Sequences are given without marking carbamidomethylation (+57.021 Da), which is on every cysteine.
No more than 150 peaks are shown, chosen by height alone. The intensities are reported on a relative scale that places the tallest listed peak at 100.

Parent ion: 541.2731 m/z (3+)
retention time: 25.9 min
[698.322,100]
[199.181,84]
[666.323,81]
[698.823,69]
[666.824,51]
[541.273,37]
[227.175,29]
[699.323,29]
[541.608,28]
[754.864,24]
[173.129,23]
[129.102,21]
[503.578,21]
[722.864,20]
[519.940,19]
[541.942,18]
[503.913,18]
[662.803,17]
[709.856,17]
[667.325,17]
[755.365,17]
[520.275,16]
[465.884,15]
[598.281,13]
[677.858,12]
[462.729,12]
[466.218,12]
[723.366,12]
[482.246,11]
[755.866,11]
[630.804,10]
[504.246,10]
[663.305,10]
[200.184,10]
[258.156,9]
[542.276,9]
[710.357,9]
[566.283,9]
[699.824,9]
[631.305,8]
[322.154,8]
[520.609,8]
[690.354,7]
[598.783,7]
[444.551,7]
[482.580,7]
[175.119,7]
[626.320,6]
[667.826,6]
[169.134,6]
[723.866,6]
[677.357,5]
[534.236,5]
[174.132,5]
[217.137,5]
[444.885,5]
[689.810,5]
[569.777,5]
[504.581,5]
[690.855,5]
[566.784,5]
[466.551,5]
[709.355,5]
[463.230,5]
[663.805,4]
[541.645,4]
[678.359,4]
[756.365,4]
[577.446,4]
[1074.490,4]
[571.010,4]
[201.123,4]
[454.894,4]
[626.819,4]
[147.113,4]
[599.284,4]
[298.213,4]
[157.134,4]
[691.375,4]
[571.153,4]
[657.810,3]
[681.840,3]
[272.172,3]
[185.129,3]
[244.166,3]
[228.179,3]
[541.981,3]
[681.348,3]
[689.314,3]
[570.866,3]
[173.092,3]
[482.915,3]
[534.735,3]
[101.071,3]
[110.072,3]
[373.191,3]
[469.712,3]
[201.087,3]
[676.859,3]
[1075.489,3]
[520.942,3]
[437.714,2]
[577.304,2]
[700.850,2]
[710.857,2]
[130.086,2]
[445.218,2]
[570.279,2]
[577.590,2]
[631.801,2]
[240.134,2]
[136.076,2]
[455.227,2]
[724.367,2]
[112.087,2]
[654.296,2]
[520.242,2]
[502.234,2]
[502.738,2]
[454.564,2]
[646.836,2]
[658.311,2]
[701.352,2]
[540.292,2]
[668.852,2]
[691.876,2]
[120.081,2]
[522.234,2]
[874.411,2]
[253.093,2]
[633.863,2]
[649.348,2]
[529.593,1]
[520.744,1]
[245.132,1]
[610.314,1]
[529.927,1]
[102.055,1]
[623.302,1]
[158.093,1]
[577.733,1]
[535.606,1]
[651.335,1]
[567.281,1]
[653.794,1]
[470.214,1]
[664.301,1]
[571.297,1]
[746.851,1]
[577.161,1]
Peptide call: LLAEKEREMAEM[Oxidation]R - confident
Precursor error: +0.7 ppm | Matched intensity: 75% | Bond coverage: 9 of 12 | Protein: Prelamin-A/C (LMNA, P02545) | Position in protein: 337-349 | Taxon: Homo sapiens | Observed mass: 1620.797 Da | Order not shown by the fragments: R7-M9, A10-E11
Annotation:
698.322  y11++
199.181  a2
666.323  y11-CH4SO++
698.823  y11++ isotope
666.824  y11-CH4SO++ isotope
541.273  p+++
227.175  b2
699.323  y11++ 2nd isotope
541.608  p+++ isotope
754.864  y12++
503.578  y12+++
722.864  y12-CH4SO++
519.940  p-CH4SO+++
541.942  p+++ 2nd isotope
503.913  y12+++ isotope
662.803  y10++
667.325  y11-CH4SO++ 2nd isotope
755.365  y12++ isotope
520.275  p-CH4SO+++ isotope
465.884  y11+++
598.281  y9++
466.218  y11+++ isotope
723.366  y12-CH4SO++ isotope
755.866  y12++ 2nd isotope
630.804  y10-CH4SO++
504.246  y12+++ 2nd isotope
663.305  y10++ isotope
200.184  a2 isotope
258.156  y2-CH4SO
542.276  p+++ 3rd isotope
566.283  y9-CH4SO++
699.824  y11++ 3rd isotope
631.305  y10-CH4SO++ isotope
322.154  y2
520.609  p-CH4SO+++ 2nd isotope
598.783  y9++ isotope
175.119  y1
667.826  y11-CH4SO++ 3rd isotope
723.866  y12-CH4SO++ 2nd isotope
534.236  y8++
689.810  y11-NH3++
504.581  y12+++ 3rd isotope
566.784  y9-CH4SO++ isotope
466.551  y11+++ 2nd isotope
663.805  y10++ 2nd isotope
756.365  y12++ 3rd isotope
599.284  y9++ 2nd isotope
298.213  b3
157.134  LA-CO internal
185.129  LA internal
228.179  b2 isotope
689.314  y11-H2O++
173.092  AE-CO internal
534.735  y8++ isotope
469.712  y7++
201.087  AE internal
520.942  p-CH4SO+++ 3rd isotope
437.714  y7-CH4SO++
577.304  b10-H2O++
631.801  y10-CH4SO++ 2nd isotope
724.367  y12-CH4SO++ 3rd isotope
112.087  imm(R-NH3)
654.296  y10-NH3++
502.234  y8-CH4SO++
502.738  y8-CH4SO++ isotope
522.234  y4
102.055  imm(E)
158.093  y1-NH3
567.281  y9-CH4SO++ 2nd isotope
653.794  y10-H2O++
470.214  y7++ isotope
664.301  y10++ 3rd isotope

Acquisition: The sample derives from Homo sapiens. Recorded for this sample: strain: K562; material: nuclear fraction; extract: total protein; method: nanoLC-MS/MS Q Exactive Plus, data-dependent; fraction: unfractionated. Cleavage enzyme: trypsin. The peptide ions were fragmented by HCD.